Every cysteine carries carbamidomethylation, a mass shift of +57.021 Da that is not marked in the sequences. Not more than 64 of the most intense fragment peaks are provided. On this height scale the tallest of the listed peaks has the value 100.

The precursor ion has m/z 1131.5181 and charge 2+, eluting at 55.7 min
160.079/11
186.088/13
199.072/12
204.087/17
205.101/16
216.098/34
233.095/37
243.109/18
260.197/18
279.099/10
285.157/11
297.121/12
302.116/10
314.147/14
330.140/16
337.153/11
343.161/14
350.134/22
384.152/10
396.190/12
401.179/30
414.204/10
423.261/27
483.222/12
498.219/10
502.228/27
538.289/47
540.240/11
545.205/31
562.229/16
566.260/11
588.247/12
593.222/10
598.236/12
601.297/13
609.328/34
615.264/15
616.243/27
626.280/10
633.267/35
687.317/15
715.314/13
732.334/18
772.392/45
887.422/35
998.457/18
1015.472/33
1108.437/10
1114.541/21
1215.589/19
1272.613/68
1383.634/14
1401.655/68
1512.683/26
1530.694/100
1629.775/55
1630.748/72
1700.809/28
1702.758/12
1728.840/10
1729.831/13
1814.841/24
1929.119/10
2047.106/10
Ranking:
1) MTSQNAVEEGTVQDYADYLK [firm, 99%]
Mods: none
Formula: C96H148N24O37S
Error: +2.6 ppm
Share of listed intensity explained: 74%
Bonds covered: 16 of 19
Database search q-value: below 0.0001
Labelled peaks: internal NA (186.088), a2 (205.101), internal SQ (216.098), b2 (233.095), internal QN (243.109), y2 (260.197), internal DY (279.099), internal NAV (285.157), b3-H2O (302.116), internal QNA (314.147), internal SQN (330.140), internal VQD (343.161), internal DYA (350.134), internal SQNA (401.179), y3 (423.261), y4 (538.289), b5-NH3 (545.205), b5 (562.229), y5 (609.328), b6-H2O (615.264), b6-NH3 (616.243), b6 (633.267), b7-NH3 (715.314), b7 (732.334), y6 (772.392), y7 (887.422), y8-NH3 (998.457), y8 (1015.472), y9 (1114.541), y10 (1215.589), y11 (1272.613), y12-H2O (1383.634), y12 (1401.655), y13-H2O (1512.683), y13 (1530.694), y14 (1629.775), y15 (1700.809), y16 (1814.841)

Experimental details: Protease: trypsin. The technique used to fragment the peptides was HCD.